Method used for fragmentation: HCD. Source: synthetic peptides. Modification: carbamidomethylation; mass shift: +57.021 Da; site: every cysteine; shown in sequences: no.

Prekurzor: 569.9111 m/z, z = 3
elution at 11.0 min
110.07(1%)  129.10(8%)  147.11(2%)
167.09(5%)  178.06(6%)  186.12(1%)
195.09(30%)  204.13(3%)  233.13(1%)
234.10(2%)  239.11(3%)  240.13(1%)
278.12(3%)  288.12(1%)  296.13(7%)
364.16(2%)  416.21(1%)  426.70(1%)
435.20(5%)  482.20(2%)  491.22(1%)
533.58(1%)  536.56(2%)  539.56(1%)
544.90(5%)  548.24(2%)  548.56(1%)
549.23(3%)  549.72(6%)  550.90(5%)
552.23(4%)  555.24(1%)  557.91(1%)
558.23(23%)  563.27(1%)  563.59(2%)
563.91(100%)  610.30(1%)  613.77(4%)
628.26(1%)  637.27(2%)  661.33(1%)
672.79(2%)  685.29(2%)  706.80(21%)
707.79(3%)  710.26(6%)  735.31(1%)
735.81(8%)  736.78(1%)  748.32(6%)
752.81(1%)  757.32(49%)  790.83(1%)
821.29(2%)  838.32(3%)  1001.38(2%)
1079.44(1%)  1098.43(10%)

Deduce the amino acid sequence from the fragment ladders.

The precursor's neutral mass is 1706.711 Da, given m/z 569.9111 and charge 3+.

Reading the y ions from the C-terminus, with water plus a proton (19.018) as the start:
y1 147.11: +128.09 = K
y2 204.13: +57.02 = G
y3 364.16: +160.03 = C(+57.02)
y4 435.20: +71.04 = A
y6 710.26: +275.06 = a gap (could be C(+57.02) + D, in either order)
y7 838.32: +128.06 = Q
y8 1001.38: +163.06 = Y
y9 1098.43: +97.05 = P
Final y -> MH+: 609.29 = unidentified residues

b-ion series, N-terminus onward, starting at 1.007 (a proton):
b2 195.09: +194.08 = a gap (could be G + H, in either order)
b3 296.13: +101.04 = T
b ion 482.20: +186.07 = a gap (could be W, or A + D, or E + G, in either order)
b ion 610.30: +128.10 = K

Combined: <gap 194.08>T<gap 186.07>KPYQ<gap 275.06>ACGK. These steps give only the mass of each gap.

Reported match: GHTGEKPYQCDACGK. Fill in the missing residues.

Gap 194.08 -> GH (194.080)
Gap 186.07 -> GE (186.064)
Gap 275.06 -> C(+57.02)D (275.058)
Its calculated mass is 1706.714 Da, and the precursor gives 1706.711.

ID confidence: 0.99
Explained peaks: 563.91 (parent-H2O+++) | 757.32 (y13++) | 195.09 (b2) | 706.80 (y12++) | 1098.43 (y9) | 129.10 (y1-H2O) | 296.13 (b3) | 549.72 (y9++) | 710.26 (y6) | 748.32 (y13-H2O++) | 550.90 (y14+++) | 167.09 (a2) | 435.20 (y4) | 613.77 (y10++) | 204.13 (y2) | 838.32 (y7) | 239.11 (internal HT) | 278.12 (b3-H2O) | 364.16 (y3) | 482.20 (b5) | 637.27 (b11++) | 147.11 (y1) | 1001.38 (y8) | 672.79 (b12++) | 821.29 (y7-NH3) | 110.07 (immonium H) | 288.12 (internal TGE) | 628.26 (b11-H2O++) | 416.21 (internal TGEK) | 610.30 (b6) | 186.12 (y2-H2O) | 426.70 (b8-H2O++) | 491.22 (b9-NH3++)